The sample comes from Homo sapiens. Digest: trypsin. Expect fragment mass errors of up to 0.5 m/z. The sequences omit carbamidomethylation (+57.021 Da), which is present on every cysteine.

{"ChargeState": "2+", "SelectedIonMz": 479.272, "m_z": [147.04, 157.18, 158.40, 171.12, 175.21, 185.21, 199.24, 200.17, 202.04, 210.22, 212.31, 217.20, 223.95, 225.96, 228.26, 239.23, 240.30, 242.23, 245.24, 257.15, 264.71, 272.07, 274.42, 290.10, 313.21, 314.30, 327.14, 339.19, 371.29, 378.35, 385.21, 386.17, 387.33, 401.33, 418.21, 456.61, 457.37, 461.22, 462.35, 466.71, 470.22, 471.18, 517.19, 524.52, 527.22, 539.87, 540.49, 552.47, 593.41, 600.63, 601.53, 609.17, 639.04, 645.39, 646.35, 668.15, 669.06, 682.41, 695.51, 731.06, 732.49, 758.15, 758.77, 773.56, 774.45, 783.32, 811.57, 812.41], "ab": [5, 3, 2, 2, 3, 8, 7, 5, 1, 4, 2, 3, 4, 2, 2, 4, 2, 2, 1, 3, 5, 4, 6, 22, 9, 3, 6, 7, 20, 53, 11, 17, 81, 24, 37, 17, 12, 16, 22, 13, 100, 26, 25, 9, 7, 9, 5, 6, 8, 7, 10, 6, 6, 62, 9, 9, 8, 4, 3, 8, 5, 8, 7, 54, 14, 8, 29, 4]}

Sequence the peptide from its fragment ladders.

Precursor at m/z 479.272 and 2+, hence neutral mass 956.529 Da.

y series from the C-terminal end, starting value H2O + H+ (19.018):
y1 147.04: +128.02 = K/Q
y(n) 290.10: +143.06 = an open gap
y(n) 418.21: +128.11 = K/Q
y(n) 517.19: +98.98 = V
y(n) 645.39: +128.20 = K/Q
y(n) 773.56: +128.17 = K/Q
Final y -> MH+: 183.98 = possibly A + L/I, or P + S

From the N-terminus, the b series, with one proton (1.007) as its origin:
b2 185.21: +184.20 = possibly A + L/I, or P + S
b3 313.21: +128.00 = K/Q
b5 540.49: +227.28 = possibly A + R, or K/Q + V, or L/I + N
b6 668.15: +127.66 = K/Q
b(n) 811.57: +143.42 = an open gap
Last b ion to whole peptide (MH+, less water): 127.96 = K/Q

These singly charged ions give only part of the sequence: [184.20](K/Q)(K/Q)V(K/Q)[143.42](K/Q).

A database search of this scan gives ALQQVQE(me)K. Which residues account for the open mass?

184.20 Da is AL, whose residues add up to 184.121.
143.42 Da is E(me), whose residues add up to 143.058.
Calculated mass 956.529 Da; observed 956.529 Da.

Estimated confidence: high
Peak identities: 147.04 y1, 290.10 y2, 418.21 y3, 517.19 y4, 645.39 y5, 773.56 y6, 387.33 y6++, 185.21 b2, 313.21 b3, 540.49 b5, 668.15 b6, 811.57 b7, 272.07 y2-H2O, 378.35 y6-H2O++, 157.18 a2, 470.22 precursor-H2O++, 646.35 y5 isotope, 774.45 y6 isotope, 812.41 b7 isotope